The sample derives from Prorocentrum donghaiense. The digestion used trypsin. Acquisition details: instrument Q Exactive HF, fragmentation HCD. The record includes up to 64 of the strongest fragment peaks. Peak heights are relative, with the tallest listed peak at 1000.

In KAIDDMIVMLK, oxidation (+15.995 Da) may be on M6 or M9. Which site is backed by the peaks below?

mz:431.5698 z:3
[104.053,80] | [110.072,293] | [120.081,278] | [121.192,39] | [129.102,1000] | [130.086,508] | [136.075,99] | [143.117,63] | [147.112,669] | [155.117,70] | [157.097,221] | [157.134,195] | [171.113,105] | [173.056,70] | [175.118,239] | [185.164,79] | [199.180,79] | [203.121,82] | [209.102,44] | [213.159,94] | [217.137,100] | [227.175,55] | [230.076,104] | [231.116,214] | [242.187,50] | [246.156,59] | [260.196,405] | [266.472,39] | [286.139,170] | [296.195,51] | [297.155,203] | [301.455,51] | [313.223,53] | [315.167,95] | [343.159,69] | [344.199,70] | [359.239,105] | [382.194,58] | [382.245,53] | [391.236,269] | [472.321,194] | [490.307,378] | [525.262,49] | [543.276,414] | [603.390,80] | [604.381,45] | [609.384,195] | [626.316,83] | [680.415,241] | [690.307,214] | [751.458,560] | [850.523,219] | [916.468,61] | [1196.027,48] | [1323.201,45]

M6 accounts for y3 at 391.236, y4 at 490.307 and b6 at 690.307, which M9 cannot do. So it is M6: KAIDDM(+15.99)IVMLK.

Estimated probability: 99%
Fragment assignments:
- 104.05: imm M
- 129.10: y1-H2O
- 130.09: y1-NH3
- 147.11: y1
- 242.19: y2-H2O
- 260.20: y2
- 296.20: b3-NH3
- 313.22: b3
- 344.20: int IVM
- 391.24: y3
- 490.31: y4
- 525.26: b5-H2O
- 543.28: b5
- 603.39: y5
- 626.32: b6-CH4SO
- 690.31: b6